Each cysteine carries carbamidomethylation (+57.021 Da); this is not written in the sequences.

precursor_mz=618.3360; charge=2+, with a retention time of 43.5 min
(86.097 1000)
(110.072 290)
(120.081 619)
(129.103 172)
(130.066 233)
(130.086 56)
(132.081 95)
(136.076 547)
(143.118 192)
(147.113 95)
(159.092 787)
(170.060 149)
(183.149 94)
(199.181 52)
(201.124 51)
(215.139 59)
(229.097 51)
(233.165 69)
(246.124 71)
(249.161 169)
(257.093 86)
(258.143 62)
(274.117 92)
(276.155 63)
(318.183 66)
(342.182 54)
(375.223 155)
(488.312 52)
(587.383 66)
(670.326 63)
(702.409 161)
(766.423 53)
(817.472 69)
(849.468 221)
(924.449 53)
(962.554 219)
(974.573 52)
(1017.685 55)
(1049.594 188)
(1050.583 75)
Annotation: 86.097 [immonium L/I], 120.081 [immonium F], 129.103 [y1-H2O], 130.086 [y1-NH3], 147.113 [y1], 159.092 [immonium W], 201.124 [int. SL], 246.124 [a2], 258.143 [y2-H2O], 274.117 [b2], 276.155 [y2], 375.223 [y3], 488.312 [y4], 587.383 [y5], 702.409 [y6], 849.468 [y7], 962.554 [y8], 1049.594 [y9]
Call: WSLFDVLVEK
Confidence in the match: near certain
Formula: C60H90N12O16; Bonds covered: 9 of 9; Source protein: SRSF protein kinase 2 (SRPK2, P78362); Protein positions: 639-648; Species: Homo sapiens

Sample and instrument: Species sampled: Homo sapiens. Recorded for this sample: run type: fraction series; strain: MHCC97H; material: cells; health: hepatocellular carcinoma; method: Q Exactive, data-dependent LC-MS/MS; fraction: fraction 17. How were the ions fragmented? By HCD.